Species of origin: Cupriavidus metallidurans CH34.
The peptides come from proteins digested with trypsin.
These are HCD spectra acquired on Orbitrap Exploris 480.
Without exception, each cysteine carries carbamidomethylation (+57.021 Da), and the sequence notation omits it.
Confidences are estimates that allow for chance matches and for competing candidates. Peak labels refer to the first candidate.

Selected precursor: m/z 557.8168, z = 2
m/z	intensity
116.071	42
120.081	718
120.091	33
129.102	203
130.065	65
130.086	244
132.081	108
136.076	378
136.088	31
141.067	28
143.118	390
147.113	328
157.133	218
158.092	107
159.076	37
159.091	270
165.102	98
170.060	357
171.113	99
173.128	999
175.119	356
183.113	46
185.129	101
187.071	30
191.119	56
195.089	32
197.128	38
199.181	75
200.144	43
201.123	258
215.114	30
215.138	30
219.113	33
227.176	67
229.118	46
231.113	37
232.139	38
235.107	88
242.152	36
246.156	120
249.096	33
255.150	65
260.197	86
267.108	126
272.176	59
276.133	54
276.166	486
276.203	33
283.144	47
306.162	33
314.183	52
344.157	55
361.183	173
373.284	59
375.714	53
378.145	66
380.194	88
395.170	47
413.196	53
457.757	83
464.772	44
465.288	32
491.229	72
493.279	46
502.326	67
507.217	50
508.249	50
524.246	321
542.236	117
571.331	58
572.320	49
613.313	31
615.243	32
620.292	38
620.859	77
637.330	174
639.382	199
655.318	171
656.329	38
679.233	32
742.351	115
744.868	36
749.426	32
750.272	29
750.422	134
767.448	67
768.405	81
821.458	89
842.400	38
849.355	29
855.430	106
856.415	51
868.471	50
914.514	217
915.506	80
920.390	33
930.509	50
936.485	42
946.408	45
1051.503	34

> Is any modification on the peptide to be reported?
Nope.

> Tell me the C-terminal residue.
Lysine, written K.

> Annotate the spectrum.
147.113 -> y1; 260.197 -> y2; 373.284 -> y3; 502.326 -> y4; 639.382 -> y5; 767.448 -> y6; 914.514 -> y7; 457.757 -> y7 2+; 201.123 -> b2; 613.313 -> b5; 742.351 -> b6; 855.430 -> b7; 129.102 -> y1-H2O; 130.086 -> y1-NH3; 749.426 -> y6-H2O; 750.422 -> y6-NH3; 375.714 -> y6-NH3 2+; 183.113 -> b2-H2O; 173.128 -> a2; 380.194 -> internal-HEL; 395.170 -> internal-QHE; 413.196 -> internal-FQH; 493.279 -> internal-HELI; 508.249 -> internal-QHEL; 542.236 -> internal-FQHE; 120.081 -> Imm-F

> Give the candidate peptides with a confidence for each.
SLFQHELIK - 99%

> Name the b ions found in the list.
b2, b5, b6 and b7.

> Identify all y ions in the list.
y1, y2, y3, y4, y5, y6 and y7.